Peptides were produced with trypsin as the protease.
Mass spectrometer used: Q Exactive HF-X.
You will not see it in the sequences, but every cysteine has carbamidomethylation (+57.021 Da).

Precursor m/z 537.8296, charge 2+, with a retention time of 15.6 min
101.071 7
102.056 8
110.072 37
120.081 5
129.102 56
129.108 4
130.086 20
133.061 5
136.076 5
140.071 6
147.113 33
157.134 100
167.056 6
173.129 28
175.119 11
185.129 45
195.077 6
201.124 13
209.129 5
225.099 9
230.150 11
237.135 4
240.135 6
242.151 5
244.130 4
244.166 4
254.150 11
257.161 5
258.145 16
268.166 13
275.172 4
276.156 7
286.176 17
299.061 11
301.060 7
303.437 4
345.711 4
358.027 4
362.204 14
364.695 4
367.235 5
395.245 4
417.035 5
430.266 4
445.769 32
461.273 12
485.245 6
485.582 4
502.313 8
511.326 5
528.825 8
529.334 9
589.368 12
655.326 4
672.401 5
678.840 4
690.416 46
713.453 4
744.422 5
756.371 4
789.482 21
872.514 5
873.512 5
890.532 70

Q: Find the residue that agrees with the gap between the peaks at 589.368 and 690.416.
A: The gap is 101.048, which matches threonine (T), residue mass 101.048.

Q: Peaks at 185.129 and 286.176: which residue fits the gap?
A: A difference of 101.047 is observed; it matches threonine (T), residue mass 101.048.

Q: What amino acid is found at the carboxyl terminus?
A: K, lysine.

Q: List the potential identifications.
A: AITVTKVSQK (very strong, 99%)

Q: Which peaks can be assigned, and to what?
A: 147.113 = y1+, 275.172 = y2+, 362.204 = y3+, 461.273 = y4+, 589.368 = y5+, 690.416 = y6+, 345.711 = y6++, 789.482 = y7+, 395.245 = y7++, 890.532 = y8+, 445.769 = y8++, 502.313 = y9++, 185.129 = b2+, 286.176 = b3+, 713.453 = b7+, 129.102 = y1-H2O+, 130.086 = y1-NH3+, 257.161 = y2-H2O+, 258.145 = y2-NH3+, 672.401 = y6-H2O+, 872.514 = y8-H2O+, 873.512 = y8-NH3+, 268.166 = b3-H2O+, 367.235 = b4-H2O+, 157.134 = a2+, 528.825 = precursor-H2O++, 173.129 = internal TV-CO, 201.124 = internal TV, 230.150 = internal TK, 430.266 = internal TVTK, 101.071 = Q immonium